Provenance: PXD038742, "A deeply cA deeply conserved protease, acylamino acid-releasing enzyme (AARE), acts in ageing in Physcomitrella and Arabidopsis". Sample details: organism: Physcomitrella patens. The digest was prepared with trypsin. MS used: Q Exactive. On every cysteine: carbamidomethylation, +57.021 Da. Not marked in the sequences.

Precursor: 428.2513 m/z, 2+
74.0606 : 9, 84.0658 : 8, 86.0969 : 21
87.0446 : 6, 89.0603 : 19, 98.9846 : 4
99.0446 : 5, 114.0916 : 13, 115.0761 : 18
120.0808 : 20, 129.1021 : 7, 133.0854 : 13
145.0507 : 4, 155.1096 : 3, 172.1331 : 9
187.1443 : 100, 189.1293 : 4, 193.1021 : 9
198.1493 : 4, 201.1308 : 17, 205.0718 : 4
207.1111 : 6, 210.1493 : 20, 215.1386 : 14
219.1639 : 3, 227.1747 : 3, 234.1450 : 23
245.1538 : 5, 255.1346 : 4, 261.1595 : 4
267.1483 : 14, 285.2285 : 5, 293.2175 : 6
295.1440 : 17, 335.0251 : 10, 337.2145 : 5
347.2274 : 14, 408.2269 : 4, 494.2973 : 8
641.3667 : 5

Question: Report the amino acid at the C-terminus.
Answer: K (lysine).

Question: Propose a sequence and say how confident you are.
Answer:
* TLFFLSK 95%

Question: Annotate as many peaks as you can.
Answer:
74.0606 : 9 [a1+], 84.0658 : 8 [?], 86.0969 : 21 [immonium L/I]
87.0446 : 6 [?], 89.0603 : 19 [?], 98.9846 : 4 [?]
99.0446 : 5 [?], 114.0916 : 13 [?], 115.0761 : 18 [?]
120.0808 : 20 [immonium F], 129.1021 : 7 [y1-H2O+], 133.0854 : 13 [?]
145.0507 : 4 [?], 155.1096 : 3 [?], 172.1331 : 9 [?]
187.1443 : 100 [a2+], 189.1293 : 4 [?], 193.1021 : 9 [?]
198.1493 : 4 [?], 201.1308 : 17 [?], 205.0718 : 4 [?]
207.1111 : 6 [?], 210.1493 : 20 [?], 215.1386 : 14 [b2+]
219.1639 : 3 [?], 227.1747 : 3 [?], 234.1450 : 23 [y2+]
245.1538 : 5 [?], 255.1346 : 4 [?], 261.1595 : 4 [internal LF]
267.1483 : 14 [internal FF-CO], 285.2285 : 5 [?], 293.2175 : 6 [?]
295.1440 : 17 [internal FF], 335.0251 : 10 [?], 337.2145 : 5 [?]
347.2274 : 14 [y3+], 408.2269 : 4 [internal LFF], 494.2973 : 8 [y4+]
641.3667 : 5 [y5+]

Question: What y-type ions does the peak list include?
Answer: y2, y3, y4 and y5.